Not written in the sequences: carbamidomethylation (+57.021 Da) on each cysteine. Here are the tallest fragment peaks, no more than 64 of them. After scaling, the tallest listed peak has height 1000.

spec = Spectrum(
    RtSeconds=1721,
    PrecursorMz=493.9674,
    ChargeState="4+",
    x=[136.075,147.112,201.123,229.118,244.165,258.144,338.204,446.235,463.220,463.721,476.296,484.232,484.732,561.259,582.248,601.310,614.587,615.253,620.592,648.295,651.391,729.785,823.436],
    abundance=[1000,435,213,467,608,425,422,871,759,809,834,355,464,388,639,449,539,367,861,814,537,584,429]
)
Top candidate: IDASKNEEDEGHSN(+0.98)SSPR
Match confidence: high
PTMs: deamidation on N14
Monoisotopic mass: 1971.8406 Da
Intensity explained: 40%
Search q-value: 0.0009
Source protein: Heterogeneous nuclear ribonucleoprotein D0 (HNRNPD, Q14103)
Neutral mass: 1971.840 Da
Labelled peaks: 201.123 is a2, 229.118 is b2, 258.144 is b5++, 446.235 is y4, 561.259 is y5, 582.248 is y16+++, 620.592 is y17+++, 648.295 is y6, 729.785 is y13++

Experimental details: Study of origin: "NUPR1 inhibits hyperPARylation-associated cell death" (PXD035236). Organism of origin: Homo sapiens. Recorded for this sample: strain: MiaPaCa-2; material: cell lysate immunoprecipitate; genotype: Flag-NUPR1 overexpression; treatment: glucose starvation; time: 24 h; extract: anti-Flag immunoprecipitation. Enzyme: trypsin. The measurements used Q Exactive Plus as the mass spectrometer and HCD for fragmentation.